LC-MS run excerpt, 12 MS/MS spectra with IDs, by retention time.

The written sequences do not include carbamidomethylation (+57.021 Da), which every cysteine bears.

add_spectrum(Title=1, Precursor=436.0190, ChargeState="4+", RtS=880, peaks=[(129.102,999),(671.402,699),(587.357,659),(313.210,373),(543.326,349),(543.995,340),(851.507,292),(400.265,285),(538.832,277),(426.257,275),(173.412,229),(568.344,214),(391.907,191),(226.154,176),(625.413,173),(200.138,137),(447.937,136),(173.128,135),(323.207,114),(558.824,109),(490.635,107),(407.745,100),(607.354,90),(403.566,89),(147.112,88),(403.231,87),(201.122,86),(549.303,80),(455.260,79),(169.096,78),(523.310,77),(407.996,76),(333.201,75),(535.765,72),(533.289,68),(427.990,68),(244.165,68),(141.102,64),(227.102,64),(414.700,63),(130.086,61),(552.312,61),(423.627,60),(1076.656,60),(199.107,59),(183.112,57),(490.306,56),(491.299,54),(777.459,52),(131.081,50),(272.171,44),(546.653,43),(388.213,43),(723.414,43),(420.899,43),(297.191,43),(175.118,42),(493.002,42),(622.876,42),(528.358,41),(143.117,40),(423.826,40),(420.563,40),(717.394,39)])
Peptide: LSAKPAPPKPEPKPRK (98%)
Error: +3.4 ppm
Explained intensity: 79%
Backbone bonds with an ion: 12 of 15
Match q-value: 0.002
Taxon: Homo sapiens
Peak identities: 129.10 y1-H2O | 671.40 b13(2+) | 587.36 y10(2+) | 313.21 y5(2+) | 543.33 y15(3+) | 851.51 y7 | 400.27 y3 | 538.83 y9(2+) | 426.26 y7(2+) | 568.34 b6 | 391.91 y10(3+) | 226.15 int KP | 625.41 y5 | 200.14 int AK | 447.94 b13(3+) | 173.13 a2 | 323.21 int PPK | 558.82 b11(2+) | 490.64 y13(3+) | 407.75 y15(4+) | 607.35 b12(2+) | 147.11 y1 | 201.12 b2 | 549.30 int PPKPE | 169.10 int PA | 408.00 y15(4+) isotope | 333.20 b7(2+) | 244.17 a3 | 141.10 int PA-CO | 227.10 int PE | 130.09 y1-NH3 | 1076.66 y9 | 199.11 int PE-CO | 183.11 b2-H2O | 490.31 y8(2+) | 491.30 int PAPPK | 297.19 int AKP | 622.88 y11(2+) | 528.36 y4

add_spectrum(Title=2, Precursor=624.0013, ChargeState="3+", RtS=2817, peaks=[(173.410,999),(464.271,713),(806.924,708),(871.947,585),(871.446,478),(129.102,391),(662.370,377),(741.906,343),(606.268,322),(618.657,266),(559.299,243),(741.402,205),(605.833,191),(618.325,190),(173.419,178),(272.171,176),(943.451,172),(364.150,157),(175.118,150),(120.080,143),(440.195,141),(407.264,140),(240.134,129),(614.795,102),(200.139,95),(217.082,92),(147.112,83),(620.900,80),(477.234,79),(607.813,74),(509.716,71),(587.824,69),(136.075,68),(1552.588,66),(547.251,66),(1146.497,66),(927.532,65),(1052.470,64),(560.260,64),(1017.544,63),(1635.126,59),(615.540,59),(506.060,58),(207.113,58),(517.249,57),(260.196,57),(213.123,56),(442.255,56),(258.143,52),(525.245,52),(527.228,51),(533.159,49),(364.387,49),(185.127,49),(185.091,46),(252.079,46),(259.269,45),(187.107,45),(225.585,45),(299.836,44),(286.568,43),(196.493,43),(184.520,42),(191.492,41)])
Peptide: KEMGTPLADTPTRPVTR (90%)
Error: +2.3 ppm
Explained intensity: 46%
Backbone bonds with an ion: 6 of 16
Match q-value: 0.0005
Taxon: Homo sapiens
Peak identities: 464.27 y8(2+) | 806.92 y15(2+) | 871.95 y16(2+) isotope | 871.45 y16(2+) | 662.37 y12(2+) | 741.91 y14(2+) isotope | 618.66 precursor-NH3(3+) isotope | 741.40 y14(2+) | 618.33 precursor-NH3(3+) | 943.45 b9 | 175.12 y1 | 240.13 b2-H2O | 547.25 b5 | 927.53 y8 | 258.14 b2

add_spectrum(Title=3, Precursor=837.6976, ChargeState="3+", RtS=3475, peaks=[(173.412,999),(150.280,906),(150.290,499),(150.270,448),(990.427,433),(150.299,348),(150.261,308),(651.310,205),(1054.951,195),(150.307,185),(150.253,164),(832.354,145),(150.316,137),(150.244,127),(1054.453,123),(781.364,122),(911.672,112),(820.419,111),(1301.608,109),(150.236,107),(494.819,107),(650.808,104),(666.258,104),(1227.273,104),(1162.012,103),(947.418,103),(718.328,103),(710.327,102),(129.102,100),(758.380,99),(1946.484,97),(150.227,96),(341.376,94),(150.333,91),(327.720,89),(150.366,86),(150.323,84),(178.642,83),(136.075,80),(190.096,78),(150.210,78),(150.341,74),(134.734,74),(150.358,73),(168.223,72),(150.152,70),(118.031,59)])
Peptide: GMTNQSDTDNFPDSKDSPGDVQR (90%)
Error: +3.7 ppm
Explained intensity: 14%
Backbone bonds with an ion: 6 of 22
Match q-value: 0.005
Taxon: Homo sapiens
Peak identities: 990.43 y18(2+) | 1054.95 y19(2+) isotope | 1054.45 y19(2+) | 781.36 y14(2+) | 650.81 y12(2+) | 1162.01 y21(2+) | 758.38 y7

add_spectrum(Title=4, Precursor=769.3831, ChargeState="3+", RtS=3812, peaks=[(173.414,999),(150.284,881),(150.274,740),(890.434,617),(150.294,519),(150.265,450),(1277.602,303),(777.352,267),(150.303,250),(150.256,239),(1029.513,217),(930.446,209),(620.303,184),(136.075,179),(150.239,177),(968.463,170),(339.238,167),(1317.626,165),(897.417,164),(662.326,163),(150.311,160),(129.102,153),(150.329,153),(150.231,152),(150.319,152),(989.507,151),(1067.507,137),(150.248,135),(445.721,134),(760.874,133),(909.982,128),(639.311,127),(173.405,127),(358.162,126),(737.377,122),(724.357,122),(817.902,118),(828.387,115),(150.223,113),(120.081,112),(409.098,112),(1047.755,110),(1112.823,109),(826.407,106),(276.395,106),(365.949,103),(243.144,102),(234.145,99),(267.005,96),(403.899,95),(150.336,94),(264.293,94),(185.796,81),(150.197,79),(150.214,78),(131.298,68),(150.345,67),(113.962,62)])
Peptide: NKETLGSEAVSSNVIDYGHASK (90%)
Error: +3.8 ppm
Explained intensity: 26%
Backbone bonds with an ion: 9 of 21
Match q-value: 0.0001
Taxon: Homo sapiens
Peak identities: 890.43 y8 | 1277.60 y12 | 777.35 y7 | 1029.51 b10 | 930.45 b9 | 136.08 immonium Y | 1317.63 b13 | 662.33 y6 | 129.10 y1-H2O | 989.51 y9 | 445.72 y8(2+) | 639.31 y12(2+) | 724.36 y14(2+) | 243.14 b2 | 234.15 y2

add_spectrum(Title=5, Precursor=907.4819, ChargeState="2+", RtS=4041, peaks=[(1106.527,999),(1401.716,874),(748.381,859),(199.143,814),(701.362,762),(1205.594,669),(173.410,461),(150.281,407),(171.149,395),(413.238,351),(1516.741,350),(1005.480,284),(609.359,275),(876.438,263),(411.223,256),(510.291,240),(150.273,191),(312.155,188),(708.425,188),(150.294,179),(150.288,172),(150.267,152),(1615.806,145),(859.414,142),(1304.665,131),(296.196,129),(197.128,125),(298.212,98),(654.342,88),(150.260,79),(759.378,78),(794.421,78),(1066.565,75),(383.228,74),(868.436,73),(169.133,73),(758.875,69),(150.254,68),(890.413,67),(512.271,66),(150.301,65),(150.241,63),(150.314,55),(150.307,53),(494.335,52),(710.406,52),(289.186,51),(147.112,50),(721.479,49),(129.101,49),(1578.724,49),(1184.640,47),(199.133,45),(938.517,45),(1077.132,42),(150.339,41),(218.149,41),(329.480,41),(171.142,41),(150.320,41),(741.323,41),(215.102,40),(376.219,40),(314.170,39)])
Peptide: VVVDPVVTEQPSTSSAAK (99%)
Error: +1.3 ppm
Explained intensity: 77%
Backbone bonds with an ion: 13 of 17
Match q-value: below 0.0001
Taxon: Homo sapiens
Peak identities: 1106.53 y11 | 1401.72 y14 | 748.38 y8 | 199.14 b2 | 701.36 y14(2+) | 1205.59 y12 | 171.15 a2 | 413.24 b4 | 1516.74 y15 | 1005.48 y10 | 609.36 b6 | 876.44 y9 | 411.22 int VVDP | 510.29 b5 | 312.16 int VDP | 708.43 b7 | 1615.81 y16 | 859.41 y9-NH3 | 1304.67 y13 | 296.20 int PVV | 197.13 int PV | 298.21 b3 | 654.34 int PVVTEQ | 759.38 y15(2+) isotope | 1066.57 b10 | 169.13 int PV-CO | 758.88 y15(2+) | 289.19 y3 | 147.11 y1 | 129.10 y1-H2O | 938.52 b9 | 218.15 y2 | 215.10 int VD | 376.22 y4 | 314.17 int VVD

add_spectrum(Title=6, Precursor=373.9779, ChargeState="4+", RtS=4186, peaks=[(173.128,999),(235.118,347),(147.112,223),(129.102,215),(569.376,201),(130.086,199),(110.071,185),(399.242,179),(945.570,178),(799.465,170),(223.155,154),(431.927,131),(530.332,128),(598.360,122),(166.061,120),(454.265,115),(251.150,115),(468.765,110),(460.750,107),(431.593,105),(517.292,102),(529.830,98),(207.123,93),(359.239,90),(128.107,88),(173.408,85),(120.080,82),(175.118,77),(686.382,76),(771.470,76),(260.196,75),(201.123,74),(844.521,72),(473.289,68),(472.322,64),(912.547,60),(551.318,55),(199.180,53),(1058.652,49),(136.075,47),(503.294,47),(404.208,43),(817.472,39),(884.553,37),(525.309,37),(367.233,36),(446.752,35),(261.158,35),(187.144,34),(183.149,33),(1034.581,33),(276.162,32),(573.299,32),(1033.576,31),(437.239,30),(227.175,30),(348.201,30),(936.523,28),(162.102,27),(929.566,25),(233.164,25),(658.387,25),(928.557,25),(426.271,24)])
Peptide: SIPHITSDRLLIK (99%)
Error: +3.5 ppm
Explained intensity: 62%
Backbone bonds with an ion: 8 of 12
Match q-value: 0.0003
Taxon: Homo sapiens
Peak identities: 173.13 a2 | 235.12 int PH | 147.11 y1 | 129.10 y1-H2O | 130.09 y1-NH3 | 110.07 immonium H | 399.24 y10(3+) | 945.57 y8 | 223.16 int HI-CO | 431.93 y11(3+) isotope | 530.33 y9(2+) isotope | 598.36 y10(2+) | 251.15 int HI | 431.59 y11(3+) | 529.83 y9(2+) | 207.12 int PH-CO | 260.20 y2 | 201.12 b2 | 844.52 y7 | 473.29 y8(2+) | 199.18 int LL-CO | 1058.65 y9 | 187.14 y3(2+) | 227.18 int LL | 348.20 int IPH

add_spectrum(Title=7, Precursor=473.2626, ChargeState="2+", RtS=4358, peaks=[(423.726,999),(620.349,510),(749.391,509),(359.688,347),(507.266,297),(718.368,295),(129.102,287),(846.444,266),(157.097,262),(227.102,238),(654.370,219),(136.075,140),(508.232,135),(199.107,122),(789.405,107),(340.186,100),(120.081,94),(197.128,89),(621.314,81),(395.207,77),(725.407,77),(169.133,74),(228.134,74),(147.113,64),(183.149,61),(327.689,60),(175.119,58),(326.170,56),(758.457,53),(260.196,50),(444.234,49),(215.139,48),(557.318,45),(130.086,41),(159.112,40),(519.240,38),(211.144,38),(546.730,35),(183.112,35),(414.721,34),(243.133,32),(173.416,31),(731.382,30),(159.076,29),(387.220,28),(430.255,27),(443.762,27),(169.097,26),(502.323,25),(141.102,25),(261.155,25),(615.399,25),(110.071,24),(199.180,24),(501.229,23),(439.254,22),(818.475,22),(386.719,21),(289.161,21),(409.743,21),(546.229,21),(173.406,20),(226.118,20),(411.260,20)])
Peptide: VPELFANR (99%)
Error: +2.8 ppm
Explained intensity: 53%
Backbone bonds with an ion: 6 of 7
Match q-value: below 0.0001
Taxon: Homo sapiens
Peak identities: 423.73 y7(2+) | 620.35 y5 | 749.39 y6 | 507.27 y4 | 846.44 y7 | 227.10 int PE | 199.11 int PE-CO | 340.19 int PEL | 120.08 immonium F | 197.13 b2 | 169.13 a2 | 175.12 y1 | 326.17 b3 | 215.14 int EL-CO | 414.72 y7-H2O(2+) | 243.13 int EL | 731.38 y6-H2O | 439.25 b4 | 289.16 y2 | 411.26 a4

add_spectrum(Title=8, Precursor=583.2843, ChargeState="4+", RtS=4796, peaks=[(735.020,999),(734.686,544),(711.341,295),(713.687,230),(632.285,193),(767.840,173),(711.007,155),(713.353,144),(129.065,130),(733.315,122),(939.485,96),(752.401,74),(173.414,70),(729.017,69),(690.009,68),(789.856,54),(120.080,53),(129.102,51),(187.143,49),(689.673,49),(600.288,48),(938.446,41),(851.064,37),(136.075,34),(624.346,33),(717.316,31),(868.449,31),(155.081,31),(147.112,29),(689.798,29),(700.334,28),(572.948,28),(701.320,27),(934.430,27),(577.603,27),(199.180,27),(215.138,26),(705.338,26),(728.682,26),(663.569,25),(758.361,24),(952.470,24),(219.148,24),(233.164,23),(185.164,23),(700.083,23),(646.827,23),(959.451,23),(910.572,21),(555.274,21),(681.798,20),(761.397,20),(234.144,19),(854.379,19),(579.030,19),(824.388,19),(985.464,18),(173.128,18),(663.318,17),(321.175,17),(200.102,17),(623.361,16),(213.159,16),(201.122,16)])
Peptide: GAAGRPLELSDFRM(+15.99)EESFSSK (99%)
Error: +3.1 ppm
Explained intensity: 63%
Backbone bonds with an ion: 13 of 20
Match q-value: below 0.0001
Taxon: Homo sapiens
Peak identities: 735.02 y19(3+) isotope | 734.69 y19(3+) | 711.34 y18(3+) isotope | 632.29 y10(2+) | 711.01 y18(3+) | 129.07 b2 | 733.32 y12(2+) | 752.40 b8 | 789.86 y13(2+) | 120.08 immonium F | 129.10 y1-H2O | 600.29 y10-CH4SO(2+) | 147.11 y1 | 689.80 y11(2+) | 701.32 y12-CH4SO(2+) | 758.36 y20(3+) | 959.45 y16(2+) | 555.27 y5 | 234.14 y2 | 854.38 y14(2+) | 321.18 y3 | 200.10 b3 | 623.36 b7

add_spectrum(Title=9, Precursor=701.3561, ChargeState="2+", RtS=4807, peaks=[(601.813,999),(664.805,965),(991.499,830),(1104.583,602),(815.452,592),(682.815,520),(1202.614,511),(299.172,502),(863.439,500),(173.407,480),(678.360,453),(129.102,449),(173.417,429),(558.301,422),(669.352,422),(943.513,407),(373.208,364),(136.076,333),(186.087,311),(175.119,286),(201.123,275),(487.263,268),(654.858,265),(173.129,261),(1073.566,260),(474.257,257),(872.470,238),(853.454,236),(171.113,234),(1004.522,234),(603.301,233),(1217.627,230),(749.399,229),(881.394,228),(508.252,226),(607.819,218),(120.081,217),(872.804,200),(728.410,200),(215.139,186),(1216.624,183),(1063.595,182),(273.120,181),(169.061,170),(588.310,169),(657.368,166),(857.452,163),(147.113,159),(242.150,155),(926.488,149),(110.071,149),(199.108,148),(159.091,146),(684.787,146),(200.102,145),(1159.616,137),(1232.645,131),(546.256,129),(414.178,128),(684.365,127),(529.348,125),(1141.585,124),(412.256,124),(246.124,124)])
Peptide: ANSWQLVETPEK (99%)
Error: +2.9 ppm
Explained intensity: 21%
Backbone bonds with an ion: 8 of 11
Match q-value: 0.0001
Taxon: Homo sapiens
Peak identities: 815.45 y7 | 129.10 y1-H2O | 943.51 y8 | 373.21 y3 | 186.09 b2 | 474.26 y4 | 603.30 y5 | 1217.63 y10 isotope | 1216.62 y10 | 273.12 b3 | 169.06 b2-NH3 | 147.11 y1 | 926.49 y8-NH3 | 159.09 immonium W

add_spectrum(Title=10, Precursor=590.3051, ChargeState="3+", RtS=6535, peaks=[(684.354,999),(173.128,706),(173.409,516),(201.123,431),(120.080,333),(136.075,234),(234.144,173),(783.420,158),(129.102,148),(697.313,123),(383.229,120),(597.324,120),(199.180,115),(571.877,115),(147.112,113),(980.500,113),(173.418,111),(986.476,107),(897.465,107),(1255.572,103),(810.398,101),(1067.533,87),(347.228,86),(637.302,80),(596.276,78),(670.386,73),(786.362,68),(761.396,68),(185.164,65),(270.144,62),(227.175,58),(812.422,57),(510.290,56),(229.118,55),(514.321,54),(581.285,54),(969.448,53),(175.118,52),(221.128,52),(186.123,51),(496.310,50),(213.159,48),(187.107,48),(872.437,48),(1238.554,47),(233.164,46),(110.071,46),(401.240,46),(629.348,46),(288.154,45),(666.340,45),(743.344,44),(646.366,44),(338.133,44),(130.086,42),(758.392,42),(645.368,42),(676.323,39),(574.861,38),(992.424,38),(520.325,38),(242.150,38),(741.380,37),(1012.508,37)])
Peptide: TVSLLDENNVSSYLSK (99%)
Error: +2.5 ppm
Explained intensity: 65%
Backbone bonds with an ion: 14 of 15
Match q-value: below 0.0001
Taxon: Homo sapiens
Peak identities: 684.35 y6 | 173.13 a2 | 201.12 b2 | 136.08 immonium Y | 234.14 y2 | 783.42 y7 | 129.10 y1-H2O | 383.23 b4-H2O | 597.32 y5 | 199.18 int LL-CO | 147.11 y1 | 986.48 b9 | 897.47 y8 | 1255.57 y11 | 1067.53 b10-H2O | 347.23 y3 | 270.14 b3-H2O | 227.18 int LL | 510.29 y4 | 229.12 int LD | 514.32 b5 | 969.45 b9-NH3 | 496.31 b5-H2O | 187.11 int VS | 872.44 b8 | 1238.55 y11-NH3 | 401.24 b4 | 629.35 b6 | 288.15 b3 | 666.34 y6-H2O | 338.13 int SSY | 130.09 y1-NH3 | 758.39 b7 | 676.32 y12-NH3(2+) | 741.38 y13(2+)

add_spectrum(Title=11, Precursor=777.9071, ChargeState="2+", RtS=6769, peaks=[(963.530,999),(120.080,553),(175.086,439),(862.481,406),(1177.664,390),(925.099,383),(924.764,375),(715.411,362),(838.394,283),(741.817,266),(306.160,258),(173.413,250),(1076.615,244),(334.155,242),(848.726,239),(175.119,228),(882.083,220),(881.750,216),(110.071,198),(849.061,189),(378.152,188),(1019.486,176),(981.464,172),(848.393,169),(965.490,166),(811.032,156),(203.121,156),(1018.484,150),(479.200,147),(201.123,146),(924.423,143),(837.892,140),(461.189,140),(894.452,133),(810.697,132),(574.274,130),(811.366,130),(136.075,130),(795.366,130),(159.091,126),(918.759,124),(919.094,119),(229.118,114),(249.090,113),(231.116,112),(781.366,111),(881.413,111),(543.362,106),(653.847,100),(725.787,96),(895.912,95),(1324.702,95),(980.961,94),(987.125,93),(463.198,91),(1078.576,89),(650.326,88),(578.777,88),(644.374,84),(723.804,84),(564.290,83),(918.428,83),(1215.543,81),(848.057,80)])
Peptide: MVM(+15.99)TLTFGDVVAVR (99%)
Error: +3.3 ppm
Explained intensity: 36%
Backbone bonds with an ion: 8 of 13
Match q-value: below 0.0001
Taxon: Homo sapiens
Peak identities: 963.53 y9 | 120.08 immonium F | 862.48 y8 | 1177.66 y11 | 715.41 y7 | 1076.62 y10 | 175.12 y1 | 378.15 b3 | 203.12 a2 | 479.20 b4 | 461.19 b4-H2O | 574.27 b5-H2O | 231.12 b2 | 543.36 y5 | 653.85 y12-H2O(2+) | 1324.70 y12
Probable co-eluting peptide: GSFGELALMYNTPR, charge 2, m/z 778.38; its peaks: 650.33 y5 | 781.37 y6 | 894.45 y7 | 965.49 y8 | 1078.58 y9

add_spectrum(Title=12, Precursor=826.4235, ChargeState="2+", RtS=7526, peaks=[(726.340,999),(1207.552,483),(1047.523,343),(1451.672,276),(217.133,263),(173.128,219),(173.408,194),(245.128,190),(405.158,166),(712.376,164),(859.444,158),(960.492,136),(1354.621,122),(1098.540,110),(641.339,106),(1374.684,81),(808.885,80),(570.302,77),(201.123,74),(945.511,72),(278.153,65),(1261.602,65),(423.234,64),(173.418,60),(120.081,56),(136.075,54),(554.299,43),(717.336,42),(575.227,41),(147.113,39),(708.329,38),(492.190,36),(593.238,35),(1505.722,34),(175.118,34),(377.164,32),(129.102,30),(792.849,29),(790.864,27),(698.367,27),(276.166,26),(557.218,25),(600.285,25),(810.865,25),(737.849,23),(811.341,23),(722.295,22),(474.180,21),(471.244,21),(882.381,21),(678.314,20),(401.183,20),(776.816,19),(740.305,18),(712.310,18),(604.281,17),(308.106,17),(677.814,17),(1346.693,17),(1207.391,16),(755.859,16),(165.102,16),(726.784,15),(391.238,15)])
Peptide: CFVSYVRSVYLMK (90%)
Error: +3.8 ppm
Explained intensity: 11%
Backbone bonds with an ion: 5 of 12
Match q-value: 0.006
Taxon: Homo sapiens
Peak identities: 1098.54 b9 | 1374.68 b11 | 278.15 y2 | 1261.60 b10 | 120.08 immonium F | 136.08 immonium Y | 554.30 y4 | 147.11 y1 | 1505.72 b12 | 129.10 y1-H2O | 308.11 b2 | 1346.69 a11 | 391.24 y3
Probable co-eluting peptide: TVPFCSTFAAFFTR, charge 2, m/z 826.40; its peaks: 175.12 y1 | 201.12 b2 | 276.17 y2 | 423.23 y3 | 570.30 y4 | 641.34 y5 | 712.38 y6 | 859.44 y7 | 960.49 y8 | 1047.52 y9 | 1207.55 y10 | 1354.62 y11 | 1451.67 y12

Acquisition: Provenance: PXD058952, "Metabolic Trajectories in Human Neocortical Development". Source organism: Homo sapiens. Enzyme: trypsin. The measurements used Orbitrap Fusion as the mass spectrometer and HCD for fragmentation.